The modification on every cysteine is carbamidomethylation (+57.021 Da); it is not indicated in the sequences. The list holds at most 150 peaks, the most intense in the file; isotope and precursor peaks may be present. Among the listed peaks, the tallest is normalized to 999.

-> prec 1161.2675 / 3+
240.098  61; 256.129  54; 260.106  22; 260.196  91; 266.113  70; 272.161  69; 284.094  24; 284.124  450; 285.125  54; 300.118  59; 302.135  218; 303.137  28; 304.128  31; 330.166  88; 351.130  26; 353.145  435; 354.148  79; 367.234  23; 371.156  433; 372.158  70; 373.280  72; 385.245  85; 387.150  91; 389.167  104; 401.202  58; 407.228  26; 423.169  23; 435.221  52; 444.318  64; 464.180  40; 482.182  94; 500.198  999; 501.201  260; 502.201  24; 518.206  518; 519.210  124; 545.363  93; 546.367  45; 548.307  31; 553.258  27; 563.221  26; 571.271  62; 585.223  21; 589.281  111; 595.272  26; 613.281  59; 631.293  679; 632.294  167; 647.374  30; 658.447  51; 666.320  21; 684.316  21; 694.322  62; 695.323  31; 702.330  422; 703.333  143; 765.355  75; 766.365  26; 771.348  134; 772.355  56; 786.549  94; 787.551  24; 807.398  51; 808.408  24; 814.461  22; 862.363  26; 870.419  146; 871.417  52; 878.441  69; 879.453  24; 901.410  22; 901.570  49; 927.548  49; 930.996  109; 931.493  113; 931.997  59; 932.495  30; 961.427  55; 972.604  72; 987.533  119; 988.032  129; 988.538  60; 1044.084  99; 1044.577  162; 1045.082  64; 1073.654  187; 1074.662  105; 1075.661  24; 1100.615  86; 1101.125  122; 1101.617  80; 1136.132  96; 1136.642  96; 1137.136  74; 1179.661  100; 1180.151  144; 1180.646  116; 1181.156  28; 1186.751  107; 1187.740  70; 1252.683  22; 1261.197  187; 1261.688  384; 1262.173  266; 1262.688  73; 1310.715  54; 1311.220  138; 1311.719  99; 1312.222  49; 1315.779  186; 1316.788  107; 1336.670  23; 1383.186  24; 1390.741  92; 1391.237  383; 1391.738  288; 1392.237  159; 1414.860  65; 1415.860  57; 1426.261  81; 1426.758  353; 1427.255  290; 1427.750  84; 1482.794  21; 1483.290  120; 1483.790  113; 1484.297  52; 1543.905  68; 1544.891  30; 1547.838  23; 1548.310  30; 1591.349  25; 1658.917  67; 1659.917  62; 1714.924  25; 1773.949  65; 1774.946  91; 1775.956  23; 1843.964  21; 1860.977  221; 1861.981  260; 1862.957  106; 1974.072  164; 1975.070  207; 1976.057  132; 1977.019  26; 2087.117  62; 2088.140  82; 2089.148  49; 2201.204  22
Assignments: CV internal = 260.106, y2 = 260.196, SAL internal = 272.161, b3-H2O = 284.124, b3-H2O 13C = 285.125, b3 = 302.135, b3 13C = 303.137, SEL internal = 330.166, b4-H2O = 371.156, b4-H2O 13C = 372.158, y3 = 373.280, SALI internal = 385.245, b4 = 389.167, SELA internal = 401.202, CVY internal = 423.169, YSAL internal = 435.221, y4 = 444.318, b5-H2O = 500.198, b5-H2O 13C = 501.201, b5-H2O 13C2 = 502.201, b5 = 518.206, b5 13C = 519.210, y5 = 545.363, y5 13C = 546.367, b6-H2O = 613.281, b6 = 631.293, b6 13C = 632.294, y6 = 658.447, b7-H2O = 684.316, b7 = 702.330, b7 13C = 703.333, y7 = 786.549, y7 13C = 787.551, b8 = 862.363, y8 = 901.570, y17^2 = 930.996, y17^2 13C = 931.493, y17^2 13C2 = 931.997, y17^2 13C3 = 932.495, b9 = 961.427, y9 = 972.604, y18^2 = 987.533, y18^2 13C = 988.032, y18^2 13C2 = 988.538, y19^2 = 1044.084, y19^2 13C = 1044.577, y19^2 13C2 = 1045.082, y10 = 1073.654, y10 13C = 1074.662, y10 13C2 = 1075.661, y20^2 = 1100.615, y20^2 13C = 1101.125, y21^2 = 1136.132, y21^2 13C = 1136.642, y21^2 13C2 = 1137.136, y22^2 = 1179.661, y11 = 1186.751, y23-NH3^2 = 1252.683, y23^2 = 1261.197, y23^2 13C = 1261.688, y24^2 = 1310.715, y24^2 13C = 1311.220, y24^2 13C2 = 1311.719, y24^2 13C3 = 1312.222, y12 = 1315.779, y12 13C = 1316.788, y25^2 = 1390.741, y13 = 1414.860, y13 13C = 1415.860, y26^2 = 1426.261, y27^2 = 1482.794, y14 = 1543.905, y15 = 1658.917, y15 13C = 1659.917, y16 = 1773.949, y16 13C = 1774.946, y16 13C2 = 1775.956, y17-NH3 = 1843.964, y17 = 1860.977, y17 13C = 1861.981, y18 = 1974.072, y18 13C = 1975.070, y18 13C2 = 1976.057, y19 = 2087.117
Call: (ac)-ASTSELACVYSALILSDDEVEITADKITALLK (confidence 99%)
PTMs: acetylation on the N-terminus
Formula: C152H253N35O55S
Mass error: +0.3 ppm
Protein: Large ribosomal subunit protein P1 (TRIADDRAFT_63121, B3S1Z8)
Location: 2-33
Residues the ladder does not order: A1-T3, L31-K32

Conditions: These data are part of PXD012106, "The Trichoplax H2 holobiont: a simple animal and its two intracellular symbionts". The sample analysed here came from Trichoplax sp. H2. The sample: material: whole animals. Digest: trypsin. Which instrument and fragmentation? Q Exactive and HCD.